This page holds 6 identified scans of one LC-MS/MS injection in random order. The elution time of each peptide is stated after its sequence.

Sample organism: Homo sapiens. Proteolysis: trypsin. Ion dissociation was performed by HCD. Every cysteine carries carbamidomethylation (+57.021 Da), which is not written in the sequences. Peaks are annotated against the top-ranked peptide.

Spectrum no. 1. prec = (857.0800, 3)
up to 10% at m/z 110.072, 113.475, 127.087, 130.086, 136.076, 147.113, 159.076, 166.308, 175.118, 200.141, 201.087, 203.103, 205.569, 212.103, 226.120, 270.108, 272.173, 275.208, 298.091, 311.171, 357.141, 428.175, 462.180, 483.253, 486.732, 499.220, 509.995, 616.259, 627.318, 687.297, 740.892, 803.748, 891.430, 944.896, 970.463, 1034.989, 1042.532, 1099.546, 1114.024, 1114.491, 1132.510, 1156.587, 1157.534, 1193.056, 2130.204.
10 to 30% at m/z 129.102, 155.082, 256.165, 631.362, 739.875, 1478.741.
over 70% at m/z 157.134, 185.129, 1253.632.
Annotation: 147.113 -> y1 | 275.208 -> y2 | 631.362 -> y6 | 1042.532 -> y11 | 1099.546 -> y12 | 1156.587 -> y13 | 1253.632 -> y14 | 627.318 -> y14²⁺ | 1478.741 -> y17 | 739.875 -> y17²⁺ | 891.430 -> y20²⁺ | 970.463 -> y22²⁺ | 1034.989 -> y23²⁺ | 1114.024 -> y25²⁺ | 1157.534 -> y26²⁺ | 1193.056 -> y27²⁺ | 185.129 -> b2 | 256.165 -> b3 | 129.102 -> y1-H2O | 130.086 -> y1-NH3 | 483.253 -> b6-H2O | 157.134 -> a2 | 127.087 -> internal PG-CO | 155.082 -> internal PG | 159.076 -> internal AS | 200.141 -> internal AK | 201.087 -> internal EA | 212.103 -> internal PGG | 226.120 -> internal PGA | 270.108 -> internal DPG
Peptide call: ALASGTEASSTDPGAPGGPGGAEGPMAKK
Match confidence: 0.99
Next best: none found
Elution time: 69.6 minutes

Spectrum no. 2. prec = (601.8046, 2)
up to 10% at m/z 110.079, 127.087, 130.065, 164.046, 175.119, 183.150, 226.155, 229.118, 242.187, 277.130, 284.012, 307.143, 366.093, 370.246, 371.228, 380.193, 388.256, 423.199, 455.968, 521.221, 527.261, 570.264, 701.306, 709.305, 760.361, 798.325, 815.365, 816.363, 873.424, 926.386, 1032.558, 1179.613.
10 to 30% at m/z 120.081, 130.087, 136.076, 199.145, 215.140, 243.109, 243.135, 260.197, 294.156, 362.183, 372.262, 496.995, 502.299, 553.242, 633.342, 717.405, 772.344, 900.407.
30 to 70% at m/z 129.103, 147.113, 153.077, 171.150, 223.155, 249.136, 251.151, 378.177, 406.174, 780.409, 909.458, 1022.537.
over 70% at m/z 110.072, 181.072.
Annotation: 147.113 -> y1 | 260.197 -> y2 | 388.256 -> y3 | 502.299 -> y4 | 633.342 -> y5 | 780.409 -> y6 | 909.458 -> y7 | 1022.537 -> y8 | 181.072 -> b1 | 294.156 -> b2 | 423.199 -> b3 | 570.264 -> b4 | 701.306 -> b5 | 129.103 -> y1-H2O | 130.087 -> y1-NH3 | 242.187 -> y2-H2O | 370.246 -> y3-H2O | 371.228 -> y3-NH3 | 798.325 -> b6-NH3 | 926.386 -> b7-NH3 | 153.077 -> a1 | 215.140 -> internal LE-CO | 243.109 -> internal NQ | 243.135 -> internal LE | 521.221 -> internal FMNQ | 110.072 -> imm(H) | 120.081 -> imm(F)
Peptide call: [Carbamyl]-HLEFMNQLK
Match confidence: 0.99
Next best: none found
Elution time: 159.9 minutes

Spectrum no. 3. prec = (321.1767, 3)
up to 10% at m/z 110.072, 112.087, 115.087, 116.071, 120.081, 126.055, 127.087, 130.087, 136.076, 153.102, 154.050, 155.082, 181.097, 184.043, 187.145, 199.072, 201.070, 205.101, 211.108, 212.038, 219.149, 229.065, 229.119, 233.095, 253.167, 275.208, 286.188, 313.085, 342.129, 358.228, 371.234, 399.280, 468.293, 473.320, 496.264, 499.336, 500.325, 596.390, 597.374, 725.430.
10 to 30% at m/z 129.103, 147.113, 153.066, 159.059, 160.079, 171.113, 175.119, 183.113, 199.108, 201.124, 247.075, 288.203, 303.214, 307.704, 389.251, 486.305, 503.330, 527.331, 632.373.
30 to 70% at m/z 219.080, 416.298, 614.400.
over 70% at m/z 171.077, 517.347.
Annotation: 147.113 -> y1 | 303.214 -> y2 | 416.298 -> y3 | 517.347 -> y4 | 614.400 -> y5 | 307.704 -> y5²⁺ | 358.228 -> y6²⁺ | 247.075 -> b2 | 129.103 -> y1-H2O | 130.087 -> y1-NH3 | 286.188 -> y2-NH3 | 499.336 -> y4-H2O | 500.325 -> y4-NH3 | 596.390 -> y5-H2O | 597.374 -> y5-NH3 | 229.065 -> b2-H2O | 219.080 -> a2 | 468.293 -> internal PTIR | 112.087 -> imm(R-NH3)
Peptide call: DMTPTIRK
Match confidence: 0.99
Next best: none found
Elution time: 41.9 minutes

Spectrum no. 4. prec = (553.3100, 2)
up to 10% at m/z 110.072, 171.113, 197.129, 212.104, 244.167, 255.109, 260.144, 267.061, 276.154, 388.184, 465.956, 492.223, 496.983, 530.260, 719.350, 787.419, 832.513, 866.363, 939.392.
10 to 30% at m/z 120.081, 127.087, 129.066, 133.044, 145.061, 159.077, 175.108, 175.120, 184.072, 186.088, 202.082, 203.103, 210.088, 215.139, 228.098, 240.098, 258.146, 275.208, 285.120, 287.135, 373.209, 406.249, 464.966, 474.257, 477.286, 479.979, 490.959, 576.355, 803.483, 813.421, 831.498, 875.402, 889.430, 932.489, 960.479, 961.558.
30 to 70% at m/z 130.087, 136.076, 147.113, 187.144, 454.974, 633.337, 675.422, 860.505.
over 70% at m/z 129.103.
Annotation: 147.113 -> y1 | 275.208 -> y2 | 406.249 -> y3 | 477.286 -> y4 | 576.355 -> y5 | 675.422 -> y6 | 803.483 -> y7 | 860.505 -> y8 | 961.558 -> y9 | 145.061 -> b1 | 530.260 -> b5 | 129.103 -> y1-H2O | 130.087 -> y1-NH3 | 228.098 -> b2-H2O | 285.120 -> b3-H2O | 287.135 -> internal TGQ
Peptide call: [Carbamyl]-TTGQVVAMKK
Match confidence: 0.90
Next best: none found
Elution time: 48.7 minutes

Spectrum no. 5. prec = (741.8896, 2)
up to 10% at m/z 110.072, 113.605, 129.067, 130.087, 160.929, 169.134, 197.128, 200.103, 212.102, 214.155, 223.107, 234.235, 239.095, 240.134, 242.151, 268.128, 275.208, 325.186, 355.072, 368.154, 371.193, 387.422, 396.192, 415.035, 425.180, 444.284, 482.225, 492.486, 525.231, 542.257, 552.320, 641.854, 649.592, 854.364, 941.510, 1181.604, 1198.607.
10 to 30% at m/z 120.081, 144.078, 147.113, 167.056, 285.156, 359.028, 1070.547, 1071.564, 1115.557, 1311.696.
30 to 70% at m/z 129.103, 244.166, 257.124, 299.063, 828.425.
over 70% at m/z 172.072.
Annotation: 147.113 -> y1 | 275.208 -> y2 | 552.320 -> y4 | 828.425 -> y6 | 941.510 -> y7 | 1070.547 -> y8 | 1198.607 -> y9 | 1311.696 -> y10 | 172.072 -> b1 | 285.156 -> b2 | 542.257 -> b4 | 129.103 -> y1-H2O | 130.087 -> y1-NH3 | 268.128 -> b2-NH3 | 396.192 -> b3-NH3 | 525.231 -> b4-NH3 | 144.078 -> a1 | 214.155 -> internal LQ-CO | 242.151 -> internal LQ | 371.193 -> internal LQE | 120.081 -> imm(F)
Peptide call: [Carbamyl]-QLQEIFENYKK
Match confidence: 0.90
Next best: none found
Elution time: 192.3 minutes

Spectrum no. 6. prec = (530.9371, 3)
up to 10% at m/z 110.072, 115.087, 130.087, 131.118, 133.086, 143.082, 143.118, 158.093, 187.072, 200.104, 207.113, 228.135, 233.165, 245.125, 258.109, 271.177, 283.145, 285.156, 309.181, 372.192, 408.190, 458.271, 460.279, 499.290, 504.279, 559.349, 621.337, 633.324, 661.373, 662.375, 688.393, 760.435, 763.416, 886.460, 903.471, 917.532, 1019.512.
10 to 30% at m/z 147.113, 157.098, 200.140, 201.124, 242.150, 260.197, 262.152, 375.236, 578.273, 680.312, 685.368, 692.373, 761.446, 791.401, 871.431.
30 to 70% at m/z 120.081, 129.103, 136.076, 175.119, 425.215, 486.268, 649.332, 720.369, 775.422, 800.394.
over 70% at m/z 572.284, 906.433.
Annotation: 175.119 -> y1 | 262.152 -> y2 | 425.215 -> y3 | 572.284 -> y4 | 685.368 -> y5 | 800.394 -> y6 | 871.431 -> y7 | 486.268 -> b4 | 649.332 -> b5 | 720.369 -> b6 | 791.401 -> b7 | 906.433 -> b8 | 1019.512 -> b9 | 158.093 -> y1-NH3 | 245.125 -> y2-NH3 | 408.190 -> y3-NH3 | 458.271 -> a4 | 621.337 -> a5 | 692.373 -> a6 | 763.416 -> a7 | 115.087 -> internal AA-CO | 143.082 -> internal AA | 187.072 -> internal AD | 201.124 -> internal IS | 258.109 -> internal AAD | 120.081 -> imm(F) | 136.076 -> imm(Y)
Peptide call: RISEYAADIFYSR
Match confidence: 0.99
Next best: none found
Elution time: 155.6 minutes